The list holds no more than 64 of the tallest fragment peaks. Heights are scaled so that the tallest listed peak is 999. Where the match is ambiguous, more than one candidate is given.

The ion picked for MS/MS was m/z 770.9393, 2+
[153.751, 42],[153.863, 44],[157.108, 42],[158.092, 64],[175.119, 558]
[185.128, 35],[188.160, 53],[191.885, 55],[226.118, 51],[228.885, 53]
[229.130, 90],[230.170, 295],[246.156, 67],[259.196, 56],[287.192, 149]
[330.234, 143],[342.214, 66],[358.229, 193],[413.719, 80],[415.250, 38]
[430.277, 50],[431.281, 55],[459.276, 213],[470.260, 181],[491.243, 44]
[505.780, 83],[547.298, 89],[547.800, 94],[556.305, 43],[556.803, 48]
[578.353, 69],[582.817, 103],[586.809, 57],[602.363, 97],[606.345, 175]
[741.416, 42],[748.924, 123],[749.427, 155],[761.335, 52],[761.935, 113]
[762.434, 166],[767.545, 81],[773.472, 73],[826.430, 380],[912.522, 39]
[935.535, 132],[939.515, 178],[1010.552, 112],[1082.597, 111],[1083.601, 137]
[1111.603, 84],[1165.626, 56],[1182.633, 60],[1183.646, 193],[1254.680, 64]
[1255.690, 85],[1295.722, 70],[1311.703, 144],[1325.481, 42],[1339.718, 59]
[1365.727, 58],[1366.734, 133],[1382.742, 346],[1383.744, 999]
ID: (tmt)-GATFYGIATALAR
Assignment confidence: almost certain
Elemental formula: C68[13C]4H114N17[15N]O19
Calculated monoisotopic mass: 1539.8612 Da
Mass error: +1.8 ppm
Explained intensity: 55%
Measured neutral mass: 1539.864 Da
Stretches of unproven order: Y5-G6
Ions assigned: 157.108 (y1-H2O), 158.092 (y1-NH3), 175.119 (y1), 185.128 (internal-IA), 229.130 (y2-NH3), 230.170 (intact tag), 246.156 (y2), 259.196 (a1), 287.192 (b1), 330.234 (a2), 342.214 (y3-NH3), 358.229 (b2), 430.277 (y4), 431.281 (a3), 459.276 (b3), 578.353 (a4), 602.363 (y6), 606.345 (b4), 761.935 (p-H2O++), 762.434 (p-H2O++ M+1), 826.430 (b6), 935.535 (y9), 939.515 (b7), 1010.552 (b8), 1082.597 (y10), 1083.601 (a9), 1111.603 (b9), 1165.626 (y11-H2O), 1182.633 (b10), 1183.646 (y11), 1254.680 (y12), 1255.690 (y12 M+1), 1295.722 (b11)

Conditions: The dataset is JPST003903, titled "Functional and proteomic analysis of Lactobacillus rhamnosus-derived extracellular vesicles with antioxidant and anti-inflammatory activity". The sample under study is from Lacticaseibacillus rhamnosus. Sample details: strain: BS-Pro-8 (KCTC 15876BP); material: bacterial vesicles (extracellular vesicles and cell-derived vesicles, pooled); method: TMT 6-plex, nano-LC C18, Orbitrap Exploris 480; tmt channels: extracellular vesicles and cell-derived vesicles. Protease for the digest: trypsin. Fragmentation type: HCD.